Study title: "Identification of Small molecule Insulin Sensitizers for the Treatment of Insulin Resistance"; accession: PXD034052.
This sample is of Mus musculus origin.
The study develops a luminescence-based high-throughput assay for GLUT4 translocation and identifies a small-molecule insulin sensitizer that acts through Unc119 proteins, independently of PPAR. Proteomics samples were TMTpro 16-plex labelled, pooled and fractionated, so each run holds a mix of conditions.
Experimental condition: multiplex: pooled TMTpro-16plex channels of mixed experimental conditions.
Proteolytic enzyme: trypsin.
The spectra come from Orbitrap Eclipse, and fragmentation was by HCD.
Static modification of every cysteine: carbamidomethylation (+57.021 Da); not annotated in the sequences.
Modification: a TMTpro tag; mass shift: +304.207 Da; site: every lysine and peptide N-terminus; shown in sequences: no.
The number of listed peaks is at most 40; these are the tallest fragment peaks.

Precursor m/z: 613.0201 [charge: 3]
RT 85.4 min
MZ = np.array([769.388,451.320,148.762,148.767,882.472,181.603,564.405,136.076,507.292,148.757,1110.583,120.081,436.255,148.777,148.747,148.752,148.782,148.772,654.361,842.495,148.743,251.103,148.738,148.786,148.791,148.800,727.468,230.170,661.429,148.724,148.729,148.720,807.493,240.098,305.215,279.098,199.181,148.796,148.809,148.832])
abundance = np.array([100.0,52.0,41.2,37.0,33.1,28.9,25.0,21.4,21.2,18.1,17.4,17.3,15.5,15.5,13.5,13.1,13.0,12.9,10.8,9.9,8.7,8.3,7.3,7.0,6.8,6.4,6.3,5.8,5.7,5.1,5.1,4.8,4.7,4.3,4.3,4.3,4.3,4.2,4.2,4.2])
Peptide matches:
1) MAFDLIDYLK (prob. 0.99)
Elemental formula: C74[13C]14H139N13[15N]4O22S; Mass error: +1.8 ppm; Intensity explained: 55%; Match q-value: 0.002; Protein: Leucyl-cystinyl aminopeptidase (Lnpep, Q8C129); Protein positions: 748-757
Labelled peaks: b4 (769.388) | y1 (451.320) | b5 (882.472) | y2 (564.405) | Y immonium (136.076) | b2 (507.292) | b7 (1110.583) | F immonium (120.081) | b1 (436.255) | b3 (654.361) | y4 (842.495) | int. DY-CO (251.103) | y3 (727.468) | whole tag (305.215) | int. DY (279.098)